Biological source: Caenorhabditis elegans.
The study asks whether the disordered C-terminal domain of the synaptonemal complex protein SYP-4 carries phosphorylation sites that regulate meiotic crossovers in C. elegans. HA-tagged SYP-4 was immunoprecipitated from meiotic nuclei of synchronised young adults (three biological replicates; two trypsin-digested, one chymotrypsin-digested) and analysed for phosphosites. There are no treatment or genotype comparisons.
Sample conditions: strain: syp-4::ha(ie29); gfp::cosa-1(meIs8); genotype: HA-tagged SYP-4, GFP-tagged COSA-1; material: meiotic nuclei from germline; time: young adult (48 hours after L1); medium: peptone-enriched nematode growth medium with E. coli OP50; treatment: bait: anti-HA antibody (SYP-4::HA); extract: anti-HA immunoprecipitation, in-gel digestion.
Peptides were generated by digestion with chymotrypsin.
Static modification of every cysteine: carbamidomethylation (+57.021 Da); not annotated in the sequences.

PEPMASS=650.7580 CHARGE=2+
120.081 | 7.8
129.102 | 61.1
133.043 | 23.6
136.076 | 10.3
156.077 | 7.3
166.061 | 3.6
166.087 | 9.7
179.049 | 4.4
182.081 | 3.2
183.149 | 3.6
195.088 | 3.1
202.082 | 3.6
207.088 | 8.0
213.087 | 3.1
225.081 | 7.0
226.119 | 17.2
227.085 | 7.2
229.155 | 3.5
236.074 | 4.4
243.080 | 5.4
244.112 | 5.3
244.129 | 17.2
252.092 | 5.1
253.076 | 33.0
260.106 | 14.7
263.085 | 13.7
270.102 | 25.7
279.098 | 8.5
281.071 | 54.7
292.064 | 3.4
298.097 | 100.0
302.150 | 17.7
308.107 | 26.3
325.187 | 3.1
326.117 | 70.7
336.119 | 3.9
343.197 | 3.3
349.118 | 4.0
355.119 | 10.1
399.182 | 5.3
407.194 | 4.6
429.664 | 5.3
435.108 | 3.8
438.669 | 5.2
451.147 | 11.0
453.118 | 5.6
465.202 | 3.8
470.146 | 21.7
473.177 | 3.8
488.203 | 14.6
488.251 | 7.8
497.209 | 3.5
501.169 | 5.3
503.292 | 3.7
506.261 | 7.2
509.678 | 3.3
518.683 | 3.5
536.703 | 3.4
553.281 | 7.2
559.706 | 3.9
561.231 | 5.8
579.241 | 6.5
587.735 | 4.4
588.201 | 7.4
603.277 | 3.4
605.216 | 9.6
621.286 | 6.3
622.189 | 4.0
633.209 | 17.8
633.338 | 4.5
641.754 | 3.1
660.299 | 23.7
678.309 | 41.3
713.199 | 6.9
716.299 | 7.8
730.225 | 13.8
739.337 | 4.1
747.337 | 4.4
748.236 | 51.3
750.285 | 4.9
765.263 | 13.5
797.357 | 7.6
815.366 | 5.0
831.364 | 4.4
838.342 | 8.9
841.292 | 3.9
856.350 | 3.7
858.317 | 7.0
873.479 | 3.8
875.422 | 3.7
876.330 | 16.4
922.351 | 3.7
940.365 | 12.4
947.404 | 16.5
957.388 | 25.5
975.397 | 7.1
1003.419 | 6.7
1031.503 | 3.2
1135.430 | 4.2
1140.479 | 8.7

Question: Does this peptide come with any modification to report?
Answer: None to report.

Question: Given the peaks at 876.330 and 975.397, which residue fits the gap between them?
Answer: gap=99.067; residue=valine (V); residue mass=99.068

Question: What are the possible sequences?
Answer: CHGDYDKVCF
Probability: 99%
Competing matches: none

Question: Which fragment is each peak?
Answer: 120.081 -> Imm-F, 133.043 -> a1, 136.076 -> Imm-Y, 166.087 -> y1, 195.088 -> internal HG, 244.129 -> internal DK, 260.106 -> internal VC, 270.102 -> a2, 279.098 -> internal DY, 298.097 -> b2, 308.107 -> b5-H2O++, 326.117 -> y2, 336.119 -> internal GDY, 343.197 -> internal DKV, 355.119 -> b3, 407.194 -> internal YDK, 429.664 -> b7-H2O++, 438.669 -> b7++, 451.147 -> internal GDYD, 470.146 -> b4, 473.177 -> internal HGDY, 488.203 -> b8++, 506.261 -> internal YDKV, 553.281 -> y4, 559.706 -> b9-NH3++, 605.216 -> a5, 633.209 -> b5, 641.754 -> p-H2O++, 730.225 -> b6-H2O, 748.236 -> b6, 831.364 -> y6, 858.317 -> b7-H2O, 876.330 -> b7, 947.404 -> a8, 957.388 -> b8-H2O, 975.397 -> b8, 1003.419 -> y8, 1135.430 -> b9, 1140.479 -> y9

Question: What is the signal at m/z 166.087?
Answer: m/z 166.087 is due to y1, that is, the last residue (F), charge 1+.